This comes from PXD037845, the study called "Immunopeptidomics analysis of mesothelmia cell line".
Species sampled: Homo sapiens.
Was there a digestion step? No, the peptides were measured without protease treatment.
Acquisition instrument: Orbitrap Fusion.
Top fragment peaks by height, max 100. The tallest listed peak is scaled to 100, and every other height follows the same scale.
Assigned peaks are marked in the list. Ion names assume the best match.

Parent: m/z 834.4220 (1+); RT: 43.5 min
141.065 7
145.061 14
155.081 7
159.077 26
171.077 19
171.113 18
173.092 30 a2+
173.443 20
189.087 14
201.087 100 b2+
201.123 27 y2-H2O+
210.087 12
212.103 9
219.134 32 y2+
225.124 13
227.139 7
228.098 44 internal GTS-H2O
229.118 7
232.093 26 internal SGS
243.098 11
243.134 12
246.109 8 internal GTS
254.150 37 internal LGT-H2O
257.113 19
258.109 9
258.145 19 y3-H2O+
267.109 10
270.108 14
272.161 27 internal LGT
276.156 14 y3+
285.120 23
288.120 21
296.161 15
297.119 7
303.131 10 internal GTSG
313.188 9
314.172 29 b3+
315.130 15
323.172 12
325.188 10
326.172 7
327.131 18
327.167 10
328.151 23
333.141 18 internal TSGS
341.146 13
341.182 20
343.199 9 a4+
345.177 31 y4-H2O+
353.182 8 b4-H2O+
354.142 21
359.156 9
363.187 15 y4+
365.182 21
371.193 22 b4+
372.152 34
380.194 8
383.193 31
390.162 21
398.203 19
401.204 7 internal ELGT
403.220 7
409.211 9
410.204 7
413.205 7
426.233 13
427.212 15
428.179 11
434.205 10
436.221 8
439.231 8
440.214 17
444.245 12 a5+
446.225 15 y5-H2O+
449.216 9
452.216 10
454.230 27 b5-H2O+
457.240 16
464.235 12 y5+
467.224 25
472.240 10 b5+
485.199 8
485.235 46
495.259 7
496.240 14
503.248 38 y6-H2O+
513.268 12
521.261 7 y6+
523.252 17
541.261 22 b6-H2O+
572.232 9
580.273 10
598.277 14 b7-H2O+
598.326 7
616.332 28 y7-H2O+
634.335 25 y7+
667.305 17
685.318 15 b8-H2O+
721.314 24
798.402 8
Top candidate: AELGTSGSI - 99%
Mods: none; Calculated monoisotopic mass: 833.4131 Da; Error: +2.0 ppm; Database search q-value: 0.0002; Precursor neutral mass: 833.415 Da